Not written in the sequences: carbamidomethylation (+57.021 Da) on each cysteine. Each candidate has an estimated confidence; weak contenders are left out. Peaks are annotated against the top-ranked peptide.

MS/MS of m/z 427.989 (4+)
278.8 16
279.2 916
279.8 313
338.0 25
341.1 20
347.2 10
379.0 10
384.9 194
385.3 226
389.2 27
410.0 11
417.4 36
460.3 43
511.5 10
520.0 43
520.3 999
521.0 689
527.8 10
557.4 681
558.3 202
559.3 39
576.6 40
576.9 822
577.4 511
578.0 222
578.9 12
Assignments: [(279.2, "y(5)^2"), (385.3, "b(10)^3"), (389.2, "y(3)"), (460.3, "y(4)"), (520.3, "b(9)^2"), (557.4, "y(5)"), (558.3, "y(5) isotope"), (576.9, "b(10)^2")]
ID: KQAESERPILPANQK
Conf.: 0.90
Competing matches: none close
Bond coverage: 4 of 14; From protein: Microprocessor complex subunit DGCR8 (DGCR8, Q8WYQ5); Position in protein: 474-488; Neutral mass: 1707.927 Da

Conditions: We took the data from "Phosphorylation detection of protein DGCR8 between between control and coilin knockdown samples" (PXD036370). The sample was prepared from Homo sapiens. Sample conditions: material: DGCR8 protein gel band; genotype: control; extract: in-gel tryptic digest. Protein digestion was performed with trypsin. MS instrument: Orbitrap Fusion | fragmentation: CID. Fragment masses are of low resolution, good to about 0.5 m/z.